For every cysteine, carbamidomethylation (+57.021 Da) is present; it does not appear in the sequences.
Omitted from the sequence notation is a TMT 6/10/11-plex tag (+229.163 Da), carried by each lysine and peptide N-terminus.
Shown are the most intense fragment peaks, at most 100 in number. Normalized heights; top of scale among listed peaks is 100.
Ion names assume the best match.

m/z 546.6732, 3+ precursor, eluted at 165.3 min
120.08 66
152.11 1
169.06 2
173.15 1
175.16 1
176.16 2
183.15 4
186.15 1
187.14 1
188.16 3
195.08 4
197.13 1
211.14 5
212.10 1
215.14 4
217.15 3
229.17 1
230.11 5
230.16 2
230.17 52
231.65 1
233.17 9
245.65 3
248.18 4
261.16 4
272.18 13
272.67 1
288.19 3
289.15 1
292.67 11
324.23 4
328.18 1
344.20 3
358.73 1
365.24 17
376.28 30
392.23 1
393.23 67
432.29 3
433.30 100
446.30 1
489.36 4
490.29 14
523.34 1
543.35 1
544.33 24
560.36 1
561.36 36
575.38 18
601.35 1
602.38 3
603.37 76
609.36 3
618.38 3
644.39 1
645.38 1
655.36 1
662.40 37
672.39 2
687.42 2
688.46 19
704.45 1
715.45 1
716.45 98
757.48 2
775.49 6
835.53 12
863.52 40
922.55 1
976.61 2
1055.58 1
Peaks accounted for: y1 +K = 376.28; y2 +G = 433.30; y2^2 = 217.15; y3 +Q = 561.36; y4 +T = 662.40; y5 +L = 775.49; y6 +F = 922.55; b1 +Y = 393.23; b2 +P = 490.29; b3 +I = 603.37; b4 +L = 716.45; b5 +F = 863.52; b6 +L = 976.61; y3-H2O = 543.35; y3-NH3 = 544.33; y3-NH3^2 = 272.67; y4-H2O = 644.39; y4-NH3 = 645.38; y5-H2O = 757.48; a1 = 365.24; a3 = 575.38; a4 = 688.46; a5 = 835.53; int. PI-CO = 183.15; int. LT-CO = 187.14; int. LT-H2O = 197.13; int. PI = 211.14; int. TQ-H2O = 212.10; int. LT = 215.14; int. TQ = 230.11; int. LF-CO = 233.17; int. LF = 261.16; int. PIL = 324.23; Imm-F = 120.08; cleaved tag = 230.17
Proposed peptide: YPILFLTQGK [secure]
PTMs: only the fixed ones
Molecular formula: C74[13C]8H130N14[15N]2O18
Monoisotopic mass: 1636.9958 Da
Error: +1.2 ppm
Bond coverage: 9 of 9
Source protein: Glycerophosphocholine phosphodiesterase GPCPD1 (GPCPD1, Q9NPB8)
Position in protein: 519-528
Species: Homo sapiens
Observed mass: 1636.998 Da

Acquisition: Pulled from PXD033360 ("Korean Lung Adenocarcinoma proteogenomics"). Species sampled: Homo sapiens. Digestion of the proteins employed trypsin. Tandem mass spectra were obtained on Q Exactive by means of HCD fragmentation.